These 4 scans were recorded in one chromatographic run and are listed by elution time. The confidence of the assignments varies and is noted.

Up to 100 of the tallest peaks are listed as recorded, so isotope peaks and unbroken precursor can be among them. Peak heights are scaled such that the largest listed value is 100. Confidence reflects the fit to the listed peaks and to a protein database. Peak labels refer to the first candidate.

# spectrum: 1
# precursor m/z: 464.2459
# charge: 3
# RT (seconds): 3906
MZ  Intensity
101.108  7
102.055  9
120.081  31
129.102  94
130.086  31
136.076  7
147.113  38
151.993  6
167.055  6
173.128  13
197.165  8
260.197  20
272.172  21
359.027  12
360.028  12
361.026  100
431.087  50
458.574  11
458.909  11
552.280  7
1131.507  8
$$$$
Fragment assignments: nothing assigned
Best match: unidentified

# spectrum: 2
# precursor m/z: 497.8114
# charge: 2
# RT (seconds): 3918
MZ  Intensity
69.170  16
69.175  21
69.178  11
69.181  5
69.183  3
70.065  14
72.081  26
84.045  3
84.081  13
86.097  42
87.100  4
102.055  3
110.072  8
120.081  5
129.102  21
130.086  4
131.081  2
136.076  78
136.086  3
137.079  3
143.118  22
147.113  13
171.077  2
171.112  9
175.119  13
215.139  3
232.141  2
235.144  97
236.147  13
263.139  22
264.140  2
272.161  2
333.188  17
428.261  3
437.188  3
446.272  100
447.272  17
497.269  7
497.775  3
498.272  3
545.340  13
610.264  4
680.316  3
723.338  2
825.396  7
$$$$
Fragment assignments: nothing assigned
Best match: no peptide assigned

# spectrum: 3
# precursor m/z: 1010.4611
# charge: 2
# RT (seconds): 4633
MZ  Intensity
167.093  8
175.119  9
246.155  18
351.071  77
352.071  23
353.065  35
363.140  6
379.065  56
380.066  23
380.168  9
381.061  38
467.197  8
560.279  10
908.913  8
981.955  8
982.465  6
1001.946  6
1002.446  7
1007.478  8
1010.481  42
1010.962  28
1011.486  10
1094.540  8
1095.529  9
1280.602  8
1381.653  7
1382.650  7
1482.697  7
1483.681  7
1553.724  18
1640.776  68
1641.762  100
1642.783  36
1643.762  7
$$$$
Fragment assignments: nothing assigned
Best match: unassigned

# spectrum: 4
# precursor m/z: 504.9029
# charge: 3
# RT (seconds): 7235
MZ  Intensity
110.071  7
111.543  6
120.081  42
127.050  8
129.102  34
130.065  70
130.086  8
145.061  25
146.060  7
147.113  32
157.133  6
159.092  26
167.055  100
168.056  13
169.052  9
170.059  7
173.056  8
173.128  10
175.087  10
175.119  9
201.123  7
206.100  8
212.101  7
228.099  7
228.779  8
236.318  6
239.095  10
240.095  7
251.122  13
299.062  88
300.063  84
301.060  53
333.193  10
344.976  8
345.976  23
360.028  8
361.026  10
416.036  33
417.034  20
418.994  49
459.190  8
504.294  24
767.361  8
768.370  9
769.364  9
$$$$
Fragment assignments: nothing assigned
Best match: no reliable match

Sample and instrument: The sample was prepared from Caenorhabditis elegans. Sample details: material: whole animals, neuronal proteins labelled by TurboID; genotype: pkc-1(nj3) loss of function; pan-neuronal TurboID; time: young adult; extract: streptavidin-enriched proteins, total peptides. Proteins were digested with trypsin. The measurements used Q Exactive HF as the mass spectrometer and HCD for fragmentation.